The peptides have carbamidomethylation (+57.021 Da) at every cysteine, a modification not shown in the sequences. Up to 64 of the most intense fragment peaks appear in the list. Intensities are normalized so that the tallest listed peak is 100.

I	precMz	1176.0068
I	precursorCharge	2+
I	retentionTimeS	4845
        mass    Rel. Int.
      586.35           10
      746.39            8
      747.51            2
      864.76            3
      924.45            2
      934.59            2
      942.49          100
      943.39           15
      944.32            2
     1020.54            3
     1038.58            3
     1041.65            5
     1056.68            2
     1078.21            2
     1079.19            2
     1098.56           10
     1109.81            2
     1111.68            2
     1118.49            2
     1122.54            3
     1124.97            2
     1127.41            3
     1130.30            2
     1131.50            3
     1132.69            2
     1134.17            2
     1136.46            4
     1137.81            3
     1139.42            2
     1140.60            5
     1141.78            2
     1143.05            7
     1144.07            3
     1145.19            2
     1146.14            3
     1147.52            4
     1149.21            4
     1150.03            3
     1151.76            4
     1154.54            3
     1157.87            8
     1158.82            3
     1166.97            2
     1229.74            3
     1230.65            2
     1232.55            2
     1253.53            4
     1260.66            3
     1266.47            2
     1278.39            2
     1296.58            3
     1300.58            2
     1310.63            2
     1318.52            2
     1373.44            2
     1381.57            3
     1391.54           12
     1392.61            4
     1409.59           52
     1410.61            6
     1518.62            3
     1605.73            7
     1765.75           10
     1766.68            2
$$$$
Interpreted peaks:
| m/z | ion |
|---|---|
| 586.35 | y6 |
| 746.39 | y7 |
| 747.51 | y7 M+1 |
| 924.45 | y9-H2O |
| 942.49 | y9 |
| 943.39 | y9 M+1 |
| 1041.65 | y10 |
| 1098.56 | y11 |
| 1122.54 | b9 |
| 1229.74 | y12 |
| 1230.65 | y12 M+1 |
| 1253.53 | b10 |
| 1310.63 | b11 |
| 1381.57 | a12 |
| 1391.54 | b12-H2O |
| 1392.61 | b12-H2O M+1 |
| 1409.59 | b12 |
| 1410.61 | b12 M+1 |
| 1605.73 | b14 |
| 1765.75 | b15 |
| 1766.68 | b15 M+1 |
What it could be:
1. LCSDIDECEMGVPVCPPASSK - 90%
Formula: C95H155N25O36S4; Monoisotopic mass: 2349.9949 Da; Error: +1.7 ppm; Backbone bonds with an ion: 6 of 20; Taxon: Homo sapiens; Neutral mass: 2349.999 Da; Residues whose order the peaks leave open: L1-E9, P13-V14, P16-K21

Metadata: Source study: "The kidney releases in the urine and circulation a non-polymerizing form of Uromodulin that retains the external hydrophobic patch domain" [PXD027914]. Biological source: Homo sapiens. Sample details: method: Orbitrap Fusion Lumos, trypsin digest, CID. Digestion of the proteins employed trypsin. The spectra were recorded with CID fragmentation. Fragment tolerance: 0.5 m/z.